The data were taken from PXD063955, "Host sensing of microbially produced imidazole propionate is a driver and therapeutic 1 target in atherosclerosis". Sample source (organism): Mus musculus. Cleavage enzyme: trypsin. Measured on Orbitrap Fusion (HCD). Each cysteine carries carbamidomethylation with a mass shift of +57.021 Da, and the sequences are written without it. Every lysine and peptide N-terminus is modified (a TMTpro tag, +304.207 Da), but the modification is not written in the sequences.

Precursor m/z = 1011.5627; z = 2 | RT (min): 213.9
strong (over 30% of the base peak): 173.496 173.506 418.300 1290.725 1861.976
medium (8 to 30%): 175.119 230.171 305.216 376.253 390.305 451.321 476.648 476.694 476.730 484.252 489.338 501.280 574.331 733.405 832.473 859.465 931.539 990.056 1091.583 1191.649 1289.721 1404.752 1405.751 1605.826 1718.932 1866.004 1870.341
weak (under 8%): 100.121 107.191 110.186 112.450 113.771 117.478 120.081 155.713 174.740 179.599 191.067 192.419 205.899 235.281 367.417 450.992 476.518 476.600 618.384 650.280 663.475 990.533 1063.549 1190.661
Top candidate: LAEDVVTFQTLPTQR
Posterior probability: 99%
Calculated mass: 2021.1118 Da | Mass error: -0.5 ppm | Share of listed intensity explained: 36% | Bonds covered: 9 of 14 | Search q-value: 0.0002 | From protein: Exportin-5 (Xpo5, Q924C1) | Location: 160-174 | Organism: Mus musculus | Residues the ladder does not order: F8-L11, P12-Q14
Peak identities: 175.119 -> y1, 501.280 -> y4, 990.533 -> y8, 1091.583 -> y9, 1190.661 -> y10, 1289.721 -> y11, 1404.752 -> y12, 418.300 -> b1, 489.338 -> b2, 618.384 -> b3, 733.405 -> b4, 832.473 -> b5, 931.539 -> b6, 484.252 -> y4-NH3, 390.305 -> a1, 120.081 -> Imm-F, 305.216 -> intact tag, 1405.751 -> y12 isotope